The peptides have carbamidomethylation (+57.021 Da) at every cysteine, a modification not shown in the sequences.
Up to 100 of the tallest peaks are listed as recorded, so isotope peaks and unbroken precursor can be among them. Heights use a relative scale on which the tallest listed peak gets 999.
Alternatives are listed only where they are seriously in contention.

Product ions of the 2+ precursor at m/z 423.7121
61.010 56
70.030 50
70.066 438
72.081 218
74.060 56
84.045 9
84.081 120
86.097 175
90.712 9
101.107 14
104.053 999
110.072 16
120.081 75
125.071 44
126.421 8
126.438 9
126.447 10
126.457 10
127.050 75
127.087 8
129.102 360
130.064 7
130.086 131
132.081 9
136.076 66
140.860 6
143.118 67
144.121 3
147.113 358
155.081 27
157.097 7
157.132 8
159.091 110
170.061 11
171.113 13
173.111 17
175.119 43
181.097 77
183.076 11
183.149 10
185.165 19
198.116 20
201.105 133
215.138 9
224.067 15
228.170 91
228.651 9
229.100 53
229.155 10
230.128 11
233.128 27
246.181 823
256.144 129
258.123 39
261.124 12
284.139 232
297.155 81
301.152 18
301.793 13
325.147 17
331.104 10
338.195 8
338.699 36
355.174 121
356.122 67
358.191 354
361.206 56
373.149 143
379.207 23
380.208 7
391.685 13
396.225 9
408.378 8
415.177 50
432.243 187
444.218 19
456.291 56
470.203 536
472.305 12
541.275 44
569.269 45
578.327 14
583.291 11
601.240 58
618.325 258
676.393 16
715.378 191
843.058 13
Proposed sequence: MPWADVK
Estimated confidence: near certain
Modified residues: none | Precursor error: -1.1 ppm | Matched intensity: 80% | Cleavages seen: 6 of 6 | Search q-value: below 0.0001 | Protein match: Histidine--tRNA ligase, mitochondrial (SMACR_05873, A0A8S8ZJA7) | Taxon: Sordaria macrospora | Precursor neutral mass: 845.410 Da
Assignments:
y1	147.113
y2	246.181
y3	361.206
y4	432.243
y5	618.325
y6	715.378
y6 2+	358.191
b2	229.100
b3	415.177
b5	601.240
y1-H2O	129.102
y1-NH3	130.086
y2-H2O	228.170
y2-NH3	229.155
y5-NH3 2+	301.152
a2	201.105
internal-WA-CO	230.128
internal-PW-CO	256.144
internal-WA	258.123
internal-PW	284.139
internal-PWA	355.174
internal-WAD	373.149
internal-PWAD	470.203
internal-PWADV	569.269
immonium P	70.066
immonium V	72.081
immonium K-NH3	84.081
immonium K	101.107
immonium M	104.053
immonium W	159.091

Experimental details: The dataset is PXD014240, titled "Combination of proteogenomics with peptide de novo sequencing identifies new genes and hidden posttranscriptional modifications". Source organism: Sordaria macrospora. Sample details: strain: R19027 (wild type); genotype: wild type; genome: PRJNA391581; material: mycelium; time: 7 days; medium: BMM liquid medium; method: trypsin digestion, pH 8. Proteins were digested with trypsin.